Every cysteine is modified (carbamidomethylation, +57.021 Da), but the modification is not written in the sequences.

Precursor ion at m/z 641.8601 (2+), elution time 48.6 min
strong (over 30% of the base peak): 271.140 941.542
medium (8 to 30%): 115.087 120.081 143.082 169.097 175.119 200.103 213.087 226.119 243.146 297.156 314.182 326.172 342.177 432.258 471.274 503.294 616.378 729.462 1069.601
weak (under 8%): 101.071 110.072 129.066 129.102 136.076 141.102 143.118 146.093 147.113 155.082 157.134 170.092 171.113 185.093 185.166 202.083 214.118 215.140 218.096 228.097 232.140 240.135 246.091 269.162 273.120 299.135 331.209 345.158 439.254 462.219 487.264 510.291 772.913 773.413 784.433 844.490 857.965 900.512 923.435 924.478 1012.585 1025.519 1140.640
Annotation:
- 175.12: y1
- 232.14: y2
- 331.21: y3
- 432.26: y4
- 503.29: y5
- 616.38: y6
- 729.46: y7
- 844.49: y8
- 941.54: y9
- 471.27: y9^2
- 1012.59: y10
- 1069.60: y11
- 1140.64: y12
- 143.08: b2
- 214.12: b3
- 271.14: b4
- 342.18: b5
- 314.18: y3-NH3
- 115.09: a2
- 243.15: a4
- 101.07: AG-CO internal
- 129.07: AG internal
- 141.10: AP-CO internal
- 169.10: AP internal
- 185.09: PD-CO internal
- 200.10: AAG internal
- 213.09: PD internal
- 226.12: GAP internal
- 297.16: AGAP internal
- 326.17: PDL internal
- 439.25: PDLL internal
- 510.29: PDLLA internal
Peptide candidates:
  AAAGAPDLLATVGR 0.99
Modified residues: none | Molecular formula: C55H95N17O18 | Monoisotopic mass: 1281.7041 Da | Intensity explained: 77% | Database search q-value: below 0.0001 | Taxon: Frankia alni | Residues whose order the peaks leave open: none

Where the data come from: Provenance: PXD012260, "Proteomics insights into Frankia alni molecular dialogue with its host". The specimen is from Frankia alni ACN14a. Conditions of this sample: strain: ACN14a. Digestion of the proteins employed trypsin. Instrument: Q Exactive.